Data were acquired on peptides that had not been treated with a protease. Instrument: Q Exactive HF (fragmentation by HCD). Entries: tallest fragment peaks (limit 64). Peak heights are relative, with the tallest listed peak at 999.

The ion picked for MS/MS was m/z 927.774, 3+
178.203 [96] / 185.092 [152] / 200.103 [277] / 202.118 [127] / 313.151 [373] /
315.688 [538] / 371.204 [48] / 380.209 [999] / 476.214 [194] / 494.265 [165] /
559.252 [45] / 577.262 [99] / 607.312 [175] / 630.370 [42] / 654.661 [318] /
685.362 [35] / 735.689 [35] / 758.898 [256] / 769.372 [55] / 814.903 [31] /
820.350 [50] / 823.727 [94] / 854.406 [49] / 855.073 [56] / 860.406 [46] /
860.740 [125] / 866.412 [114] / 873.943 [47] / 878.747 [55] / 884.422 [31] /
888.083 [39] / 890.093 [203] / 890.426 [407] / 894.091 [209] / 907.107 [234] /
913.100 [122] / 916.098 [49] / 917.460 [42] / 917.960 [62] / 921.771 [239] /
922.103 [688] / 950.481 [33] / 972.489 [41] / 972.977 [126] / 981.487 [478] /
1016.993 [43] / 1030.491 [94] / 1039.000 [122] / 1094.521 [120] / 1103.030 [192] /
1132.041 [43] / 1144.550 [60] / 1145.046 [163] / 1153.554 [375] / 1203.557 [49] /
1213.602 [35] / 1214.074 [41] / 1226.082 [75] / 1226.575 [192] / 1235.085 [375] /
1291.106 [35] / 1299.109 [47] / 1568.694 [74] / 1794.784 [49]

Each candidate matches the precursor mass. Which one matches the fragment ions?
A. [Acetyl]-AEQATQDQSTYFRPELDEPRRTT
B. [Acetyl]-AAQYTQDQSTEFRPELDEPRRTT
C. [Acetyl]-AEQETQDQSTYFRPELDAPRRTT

[Acetyl]-AAQYTQDQSTEFRPELDEPRRTT, choice B. Matched b and y ions stand at 10 for A, 22 for B and 2 for C.

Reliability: high
Interpreted peaks: b2 185.092, internal AQ 200.103, b3 313.151, y5^2+ 315.688, y6-H2O^2+ 371.204, y6^2+ 380.209, b4 476.214, y8^2+ 494.265, b5-H2O 559.252, b5 577.262, y10^2+ 607.312, y5 630.370, y11^2+ 685.362, y12^2+ 758.898, y13-NH3^2+ 814.903, b7 820.350, y20^3+ 823.727, y21^3+ 866.412, y14^2+ 873.943, y22^3+ 890.093, y22^3+ 13C 890.426, y15^2+ 917.460, y15^2+ 13C 917.960, parent-H2O^3+ 921.771, parent-NH3^3+ 922.103, y16-H2O^2+ 972.489, y16-NH3^2+ 972.977, y16^2+ 981.487, y17-NH3^2+ 1030.491, y17^2+ 1039.000, y18-NH3^2+ 1094.521, y18^2+ 1103.030, y19-H2O^2+ 1144.550, y19-NH3^2+ 1145.046, y19^2+ 1153.554, y20-H2O^2+ 1226.082, y20-NH3^2+ 1226.575, y20^2+ 1235.085, y21^2+ 1299.109, b13 1568.694, b15 1794.784